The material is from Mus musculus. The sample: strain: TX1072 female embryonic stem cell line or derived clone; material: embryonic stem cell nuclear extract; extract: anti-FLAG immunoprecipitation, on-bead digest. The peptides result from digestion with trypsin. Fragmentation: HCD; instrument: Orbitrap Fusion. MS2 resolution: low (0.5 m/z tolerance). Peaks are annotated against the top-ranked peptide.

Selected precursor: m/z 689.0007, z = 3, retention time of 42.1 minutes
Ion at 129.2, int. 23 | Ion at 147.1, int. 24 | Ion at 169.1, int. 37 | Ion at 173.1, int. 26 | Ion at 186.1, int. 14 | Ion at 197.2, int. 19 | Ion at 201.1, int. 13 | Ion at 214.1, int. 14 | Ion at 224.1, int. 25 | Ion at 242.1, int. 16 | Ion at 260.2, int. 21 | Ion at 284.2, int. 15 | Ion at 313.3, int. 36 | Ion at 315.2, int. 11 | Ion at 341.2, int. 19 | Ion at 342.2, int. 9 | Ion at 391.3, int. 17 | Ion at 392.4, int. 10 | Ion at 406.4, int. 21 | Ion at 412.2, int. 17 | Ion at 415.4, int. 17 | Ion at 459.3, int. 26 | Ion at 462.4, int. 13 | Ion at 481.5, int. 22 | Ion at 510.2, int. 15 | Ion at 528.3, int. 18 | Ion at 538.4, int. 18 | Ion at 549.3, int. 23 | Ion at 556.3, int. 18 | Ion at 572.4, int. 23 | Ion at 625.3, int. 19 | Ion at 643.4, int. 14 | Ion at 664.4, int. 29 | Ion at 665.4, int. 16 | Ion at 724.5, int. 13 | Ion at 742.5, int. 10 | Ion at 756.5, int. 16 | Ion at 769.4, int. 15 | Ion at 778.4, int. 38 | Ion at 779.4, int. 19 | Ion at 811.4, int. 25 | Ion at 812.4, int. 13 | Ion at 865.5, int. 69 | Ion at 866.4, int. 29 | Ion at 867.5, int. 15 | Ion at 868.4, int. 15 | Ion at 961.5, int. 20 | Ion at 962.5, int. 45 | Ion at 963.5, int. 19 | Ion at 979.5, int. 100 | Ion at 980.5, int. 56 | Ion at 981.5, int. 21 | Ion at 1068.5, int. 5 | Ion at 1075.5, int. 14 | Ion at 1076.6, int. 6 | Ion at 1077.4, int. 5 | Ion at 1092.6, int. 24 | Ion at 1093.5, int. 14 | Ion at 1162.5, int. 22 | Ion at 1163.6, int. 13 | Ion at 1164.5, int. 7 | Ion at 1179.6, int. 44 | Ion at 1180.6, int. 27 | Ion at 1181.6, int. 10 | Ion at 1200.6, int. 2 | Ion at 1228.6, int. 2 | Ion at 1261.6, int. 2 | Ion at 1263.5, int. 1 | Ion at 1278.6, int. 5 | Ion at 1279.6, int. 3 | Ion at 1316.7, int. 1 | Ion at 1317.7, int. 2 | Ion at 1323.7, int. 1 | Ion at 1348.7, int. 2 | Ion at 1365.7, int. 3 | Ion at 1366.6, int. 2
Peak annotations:
* 147.1 = y1 +K
* 260.2 = y2 +L
* 391.3 = y3 +M
* 462.4 = y4 +A
* 549.3 = y5 +S
* 664.4 = y6 +D
* 778.4 = y7 +N
* 865.5 = y8 +S
* 979.5 = y9 +N
* 1092.6 = y10 +L
* 1179.6 = y11 +S
* 1278.6 = y12 +V
* 1365.7 = y13 +S
* 242.1 = b3 +GSP
* 341.2 = b4 +V
* 556.3 = b6 +SQ
* 1200.6 = b13
* 129.2 = y1-H2O
* 962.5 = y9-NH3
* 1075.5 = y10-NH3
* 1162.5 = y11-NH3
* 1261.6 = y12-NH3
* 224.1 = b3-H2O
* 769.4 = b9-H2O
* 1068.5 = b12-H2O
* 214.1 = a3
* 528.3 = a6
* 961.5 = y9-H2O or y19++
* 665.4 = y6 13C
* 779.4 = y7 13C
* 866.4 = y8 13C
* 963.5 = y9-NH3 13C
* 980.5 = y9 13C
* 1076.6 = y10-NH3 13C
* 1093.5 = y10 13C
* 1163.6 = y11-NH3 13C
* 1180.6 = y11 13C
* 1279.6 = y12 13C
* 1366.6 = y13 13C
Candidate sequences:
1. GSPVSQGSSVSLNSNDSAMLK, probability 0.99
Chemical formula: C83H141N25O34S
Theoretical neutral mass: 2063.9793 Da
Precursor mass error: +0.4 ppm
Explained intensity: 62%
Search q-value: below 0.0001
Protein's organism: Mus musculus